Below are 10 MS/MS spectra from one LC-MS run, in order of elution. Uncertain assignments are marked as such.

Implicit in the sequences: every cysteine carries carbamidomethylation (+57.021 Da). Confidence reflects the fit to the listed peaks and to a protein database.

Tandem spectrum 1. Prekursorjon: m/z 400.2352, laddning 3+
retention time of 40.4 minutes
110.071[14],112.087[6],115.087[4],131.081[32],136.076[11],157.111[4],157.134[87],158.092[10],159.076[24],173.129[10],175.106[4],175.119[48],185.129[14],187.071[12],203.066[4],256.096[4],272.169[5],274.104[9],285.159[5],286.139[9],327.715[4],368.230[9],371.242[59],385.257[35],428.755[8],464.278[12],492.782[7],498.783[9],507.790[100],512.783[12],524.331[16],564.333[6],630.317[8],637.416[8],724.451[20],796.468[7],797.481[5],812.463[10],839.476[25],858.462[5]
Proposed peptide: ALSADSLRPLR
How sure: 0.99
Monoisotopic mass: 1197.6830 Da; Mass error: +0.7 ppm; Termini: one end was not made by the enzyme; Stretches of unproven order: S6-R8, P9-L10
Fragment annotation: 112.087 = imm R-NH3; 131.081 = SA-CO internal; 157.111 = y1-H2O; 157.134 = a2; 158.092 = y1-NH3; 159.076 = SA internal; 175.119 = y1; 185.129 = b2; 187.071 = AD internal; 203.066 = DS internal; 256.096 = SAD-H2O internal; 274.104 = SAD internal; 368.230 = y3-NH3; 371.242 = y6²⁺; 385.257 = y3; 428.755 = y7²⁺; 464.278 = y8²⁺; 498.783 = y9-H2O²⁺; 507.790 = y9²⁺; 524.331 = y4-NH3; 564.333 = y10²⁺; 637.416 = y5-NH3; 724.451 = y6-NH3; 839.476 = y7-NH3

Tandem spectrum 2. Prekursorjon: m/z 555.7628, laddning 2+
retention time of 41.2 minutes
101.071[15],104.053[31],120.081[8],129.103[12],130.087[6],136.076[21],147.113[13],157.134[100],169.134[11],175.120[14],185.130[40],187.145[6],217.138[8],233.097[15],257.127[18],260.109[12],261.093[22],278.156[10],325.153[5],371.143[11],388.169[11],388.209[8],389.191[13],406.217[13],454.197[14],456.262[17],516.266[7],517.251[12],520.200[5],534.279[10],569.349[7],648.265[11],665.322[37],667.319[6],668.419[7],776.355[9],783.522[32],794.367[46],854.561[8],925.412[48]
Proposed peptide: ALMEMQQMK as its M+1 isotope
How sure: 0.99
Monoisotopic mass: 1108.5079 Da; Stretches of unproven order: A1-L2
Fragment annotation: 101.071 = imm Q; 104.053 = imm M; 129.103 = y1-H2O; 130.087 = y1-NH3; 147.113 = y1; 157.134 = a2; 185.130 = b2; 233.097 = ME-CO internal; 257.127 = QQ internal; 260.109 = MQ internal; 261.093 = ME internal; 278.156 = y2; 388.169 = MQQ internal; 388.209 = y3-H2O; 389.191 = y3-NH3; 406.217 = y3; 454.197 = y7-H2O²⁺; 516.266 = y4-H2O; 517.251 = y4-NH3; 520.200 = MEMQ internal; 534.279 = y4; 665.322 = y5; 776.355 = y6-H2O; 794.367 = y6; 925.412 = y7

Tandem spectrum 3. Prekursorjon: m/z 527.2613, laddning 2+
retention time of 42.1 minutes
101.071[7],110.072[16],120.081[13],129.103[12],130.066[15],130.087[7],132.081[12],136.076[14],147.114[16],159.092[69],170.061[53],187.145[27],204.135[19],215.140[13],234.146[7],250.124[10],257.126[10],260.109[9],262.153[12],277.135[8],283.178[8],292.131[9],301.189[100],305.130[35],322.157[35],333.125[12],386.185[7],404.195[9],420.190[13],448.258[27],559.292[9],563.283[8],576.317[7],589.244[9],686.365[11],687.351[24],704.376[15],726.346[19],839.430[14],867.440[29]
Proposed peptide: unassigned

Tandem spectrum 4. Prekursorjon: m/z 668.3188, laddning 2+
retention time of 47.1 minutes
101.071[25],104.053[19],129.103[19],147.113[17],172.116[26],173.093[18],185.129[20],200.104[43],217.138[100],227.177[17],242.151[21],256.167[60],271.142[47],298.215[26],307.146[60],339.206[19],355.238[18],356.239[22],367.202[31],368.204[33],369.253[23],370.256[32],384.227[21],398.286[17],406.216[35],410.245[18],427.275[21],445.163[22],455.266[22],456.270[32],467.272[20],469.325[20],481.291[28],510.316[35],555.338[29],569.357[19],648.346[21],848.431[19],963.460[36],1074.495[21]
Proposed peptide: MLQDAEEIVCK
How sure: 0.99
Monoisotopic mass: 1334.6210 Da; Mass error: +1.5 ppm; Termini: one end was not made by the enzyme; Stretches of unproven order: M1-Q3, A5-E6, E7-I8
Fragment annotation: 101.071 = imm Q; 104.053 = imm M; 129.103 = y1-H2O; 147.113 = y1; 217.138 = a2; 307.146 = y2; 406.216 = y3; 445.163 = DAEE internal; 648.346 = y5; 848.431 = y7; 963.460 = y8; 1074.495 = y9-NH3

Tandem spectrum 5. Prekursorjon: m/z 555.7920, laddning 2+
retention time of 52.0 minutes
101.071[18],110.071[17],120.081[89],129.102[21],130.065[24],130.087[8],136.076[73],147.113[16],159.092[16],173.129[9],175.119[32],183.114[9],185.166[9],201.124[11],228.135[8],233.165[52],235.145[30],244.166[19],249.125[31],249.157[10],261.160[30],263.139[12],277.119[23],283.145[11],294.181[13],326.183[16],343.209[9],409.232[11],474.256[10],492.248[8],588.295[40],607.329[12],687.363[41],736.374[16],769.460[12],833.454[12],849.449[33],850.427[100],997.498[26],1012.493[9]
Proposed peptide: IFYVNMPAR
How sure: 0.99
Monoisotopic mass: 1109.5692 Da; Mass error: +0.2 ppm; Termini: one end was not made by the enzyme; Stretches of unproven order: P7-A8
Fragment annotation: 120.081 = imm F; 136.076 = imm Y; 175.119 = y1; 233.165 = a2; 235.145 = YV-CO internal; 261.160 = b2; 263.139 = YV internal; 326.183 = y3-NH3; 343.209 = y3; 474.256 = y4; 588.295 = y5; 687.363 = y6; 850.427 = y7; 997.498 = y8

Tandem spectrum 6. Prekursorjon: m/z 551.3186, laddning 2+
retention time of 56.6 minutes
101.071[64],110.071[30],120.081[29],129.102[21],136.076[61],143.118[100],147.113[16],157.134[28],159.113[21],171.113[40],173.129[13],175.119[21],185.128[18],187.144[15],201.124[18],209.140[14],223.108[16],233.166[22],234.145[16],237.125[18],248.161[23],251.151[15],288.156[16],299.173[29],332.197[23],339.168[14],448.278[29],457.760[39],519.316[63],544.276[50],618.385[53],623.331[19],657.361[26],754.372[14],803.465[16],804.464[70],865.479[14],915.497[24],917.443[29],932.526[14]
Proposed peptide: AIFILPDQGK
How sure: 0.80
Fragment annotation: 101.071 = imm Q; 120.081 = imm F; 129.102 = y1-H2O; 147.113 = y1; 157.134 = a2; 185.128 = b2; 332.197 = b3; 544.276 = y5; 657.361 = y6

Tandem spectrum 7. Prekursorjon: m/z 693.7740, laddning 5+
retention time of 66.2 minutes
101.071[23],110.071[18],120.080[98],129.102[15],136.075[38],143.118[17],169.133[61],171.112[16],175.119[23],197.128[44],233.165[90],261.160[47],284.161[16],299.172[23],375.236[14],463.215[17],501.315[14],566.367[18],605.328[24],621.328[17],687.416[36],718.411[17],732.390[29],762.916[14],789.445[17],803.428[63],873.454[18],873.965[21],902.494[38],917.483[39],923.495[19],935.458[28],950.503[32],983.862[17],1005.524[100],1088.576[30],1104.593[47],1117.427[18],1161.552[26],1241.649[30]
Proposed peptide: LFASPVVSELQRGHELTKMVHVSEALTETVR as its M+1 isotope
How sure: 0.90
Monoisotopic mass: 3462.8293 Da; Stretches of unproven order: L1-F2, A3-V6, S8-V20, S23-E24, T27-E28, T29-V30
Fragment annotation: 101.071 = imm Q; 110.071 = imm H; 120.080 = imm F; 169.133 = PV-CO internal; 175.119 = y1; 197.128 = PV internal; 233.165 = a2; 261.160 = b2; 284.161 = SPV internal; 375.236 = y3; 605.328 = y5; 621.328 = y11²⁺; 718.411 = y6; 789.445 = y7; 873.965 = b16-NH3²⁺; 917.483 = y24³⁺; 950.503 = y25³⁺; 1005.524 = y9; 1104.593 = y10; 1241.649 = y11

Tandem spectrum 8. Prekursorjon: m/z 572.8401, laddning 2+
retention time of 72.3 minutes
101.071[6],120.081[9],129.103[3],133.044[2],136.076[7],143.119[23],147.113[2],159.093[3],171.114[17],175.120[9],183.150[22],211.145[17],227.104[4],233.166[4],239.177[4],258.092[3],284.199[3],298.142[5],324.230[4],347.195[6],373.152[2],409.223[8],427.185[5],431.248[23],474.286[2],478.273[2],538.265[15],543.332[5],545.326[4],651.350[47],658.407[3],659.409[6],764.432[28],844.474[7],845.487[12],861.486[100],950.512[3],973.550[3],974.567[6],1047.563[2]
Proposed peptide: GLLPLLESFR
How sure: 0.99
Monoisotopic mass: 1143.6652 Da; Mass error: +0.4 ppm; Termini: one end was not made by the enzyme; Stretches of unproven order: G1-L2, S8-F9
Fragment annotation: 120.081 = imm F; 143.119 = a2; 171.114 = b2; 175.120 = y1; 183.150 = LP-CO internal; 211.145 = LP internal; 284.199 = b3; 324.230 = LLP internal; 409.223 = y3; 431.248 = y7²⁺; 538.265 = y4; 651.350 = y5; 764.432 = y6; 861.486 = y7; 974.567 = y8

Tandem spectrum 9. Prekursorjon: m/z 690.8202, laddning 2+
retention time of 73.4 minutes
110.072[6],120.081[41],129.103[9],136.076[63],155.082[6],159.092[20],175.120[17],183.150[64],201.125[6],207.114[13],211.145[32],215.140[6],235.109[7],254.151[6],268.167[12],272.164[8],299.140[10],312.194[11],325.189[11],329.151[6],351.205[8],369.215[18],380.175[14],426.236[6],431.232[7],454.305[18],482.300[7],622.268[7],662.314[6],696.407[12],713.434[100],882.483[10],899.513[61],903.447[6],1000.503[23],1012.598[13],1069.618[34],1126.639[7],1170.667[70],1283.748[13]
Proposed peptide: FTCNVPGIYYF
How sure: 0.50
Fragment annotation: 120.081 = imm F; 136.076 = imm Y; 329.151 = y2; 622.268 = b5; 662.314 = y5

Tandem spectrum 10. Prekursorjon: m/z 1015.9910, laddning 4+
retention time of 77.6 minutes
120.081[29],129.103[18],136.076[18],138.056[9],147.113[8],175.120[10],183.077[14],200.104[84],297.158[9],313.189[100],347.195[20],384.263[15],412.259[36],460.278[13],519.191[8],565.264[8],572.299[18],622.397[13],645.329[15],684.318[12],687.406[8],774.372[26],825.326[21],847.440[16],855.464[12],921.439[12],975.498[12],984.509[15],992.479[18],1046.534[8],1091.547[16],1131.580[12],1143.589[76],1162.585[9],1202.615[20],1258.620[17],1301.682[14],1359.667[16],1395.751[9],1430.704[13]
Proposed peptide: AQLVPLPPSTYVEFAVAATDCAAQ[+0.9840]EATDPAQCNLLAEK
How sure: 0.55
Also possible: AQLVPLPPSTYVEFAVAATDCAAQEATDPAQCNLLAEK as its M+1 isotope (confidence 0.35)
Deamidation and a 13C precursor both add about 1 Da.
Fragment annotation for the leading candidate: 120.081 = imm F; 129.103 = y1-H2O; 136.076 = imm Y; 147.113 = y1; 183.077 = b2-NH3; 200.104 = b2; 297.158 = PAQ internal; 313.189 = b3; 347.195 = y3; 384.263 = a4; 412.259 = b4; 460.278 = y4; 572.299 = y10²⁺; 622.397 = b6; 645.329 = PPSTYV internal; 684.318 = PAQCNL internal; 687.406 = y6; 847.440 = y7; 975.498 = y8; 1046.534 = y9; 1143.589 = y10; 1258.620 = y11; 1359.667 = y12; 1395.751 = b13; 1430.704 = y13

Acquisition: The sample was obtained from Zalophus californianus. Conditions of this sample: material: plasma, undepleted. Protein cleavage by trypsin. Spectra from Orbitrap Fusion Lumos.